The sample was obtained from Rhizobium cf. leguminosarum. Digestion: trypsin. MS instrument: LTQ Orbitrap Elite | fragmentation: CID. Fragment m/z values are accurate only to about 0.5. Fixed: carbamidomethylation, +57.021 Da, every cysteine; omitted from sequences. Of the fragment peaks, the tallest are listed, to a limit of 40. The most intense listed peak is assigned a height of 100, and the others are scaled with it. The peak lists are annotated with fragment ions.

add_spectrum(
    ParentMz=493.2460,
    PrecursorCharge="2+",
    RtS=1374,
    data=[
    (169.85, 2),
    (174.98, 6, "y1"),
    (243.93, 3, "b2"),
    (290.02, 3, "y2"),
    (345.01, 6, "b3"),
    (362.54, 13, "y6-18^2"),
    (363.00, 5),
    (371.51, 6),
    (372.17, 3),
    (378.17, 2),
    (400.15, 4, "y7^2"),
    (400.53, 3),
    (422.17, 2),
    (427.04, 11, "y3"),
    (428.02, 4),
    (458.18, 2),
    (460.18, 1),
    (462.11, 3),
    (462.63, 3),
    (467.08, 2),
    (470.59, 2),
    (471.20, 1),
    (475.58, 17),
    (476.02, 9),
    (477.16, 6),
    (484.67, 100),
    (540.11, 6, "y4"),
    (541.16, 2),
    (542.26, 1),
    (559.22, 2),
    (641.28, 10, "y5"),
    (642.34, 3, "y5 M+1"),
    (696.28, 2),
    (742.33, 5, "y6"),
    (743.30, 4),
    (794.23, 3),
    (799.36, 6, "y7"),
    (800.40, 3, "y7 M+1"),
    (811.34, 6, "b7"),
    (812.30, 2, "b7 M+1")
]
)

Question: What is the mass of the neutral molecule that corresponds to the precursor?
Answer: Multiplying (m/z − 1.00728) by 2 gives a neutral mass of 984.477 Da.

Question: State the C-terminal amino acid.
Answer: Arginine, R.

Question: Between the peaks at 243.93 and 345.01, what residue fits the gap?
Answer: Here the gap is 101.08, a match for threonine (T) with its residue mass of 101.05.

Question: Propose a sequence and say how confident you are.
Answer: WGTTLHDR
Reliability: confident

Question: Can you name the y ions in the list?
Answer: y1, y2, y3, y4, y5, y6 and y7.

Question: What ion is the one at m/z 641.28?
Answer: That peak, m/z 641.28, is y5: the last 5 residues (TLHDR), charge 1+.